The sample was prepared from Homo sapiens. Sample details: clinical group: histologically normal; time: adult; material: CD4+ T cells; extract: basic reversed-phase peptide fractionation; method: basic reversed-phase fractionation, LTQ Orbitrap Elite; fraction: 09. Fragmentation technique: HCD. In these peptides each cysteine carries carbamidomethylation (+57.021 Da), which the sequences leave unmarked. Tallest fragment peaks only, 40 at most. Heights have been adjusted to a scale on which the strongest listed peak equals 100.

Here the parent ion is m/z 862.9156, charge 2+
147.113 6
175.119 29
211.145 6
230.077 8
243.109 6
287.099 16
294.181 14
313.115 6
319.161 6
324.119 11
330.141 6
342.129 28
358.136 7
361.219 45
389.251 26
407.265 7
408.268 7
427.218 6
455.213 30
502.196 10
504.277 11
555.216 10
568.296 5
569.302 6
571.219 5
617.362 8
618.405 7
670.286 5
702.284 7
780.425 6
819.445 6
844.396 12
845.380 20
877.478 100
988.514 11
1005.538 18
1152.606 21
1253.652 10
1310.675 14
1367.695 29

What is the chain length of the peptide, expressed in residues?
It has 17 residues.

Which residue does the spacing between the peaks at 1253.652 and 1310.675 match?
Taking the difference yields 57.023, in agreement with glycine (G), residue mass 57.021.

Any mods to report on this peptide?
Modifications to report: none.

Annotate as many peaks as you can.
175.119 [y(1)+] | 230.077 [b(3)+] | 243.109 [internal-GGGA] | 287.099 [b(4)+] | 330.141 [a(5)+] | 358.136 [b(5)+] | 389.251 [y(3)+] | 504.277 [y(4)+] | 555.216 [b(8)-H2O+] | 568.296 [y(9)-NH3++] | 617.362 [y(5)+] | 702.284 [b(9)-H2O+] | 780.425 [y(6)+] | 877.478 [y(7)+] | 988.514 [y(8)-NH3+] | 1005.538 [y(8)+] | 1152.606 [y(9)+] | 1253.652 [y(10)+] | 1310.675 [y(11)+] | 1367.695 [y(12)+]

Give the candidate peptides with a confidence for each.
DGGGAGGTFQPYLDTLR
Est. probability: 99%

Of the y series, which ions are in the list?
y1, y3, y4, y5, y6, y7, y8, y9, y10, y11 and y12.

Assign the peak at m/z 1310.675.
m/z 1310.675 is labelled y(11)+, which refers to the last 11 residues (GTFQPYLDTLR), charge 1+.

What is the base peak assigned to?
Ion y(7)+ is the peak at m/z 877.478: the last 7 residues (PYLDTLR), charge 1+.

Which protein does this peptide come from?
Signal recognition particle receptor subunit beta (SRPRB, Q9Y5M8), residues 11 to 27.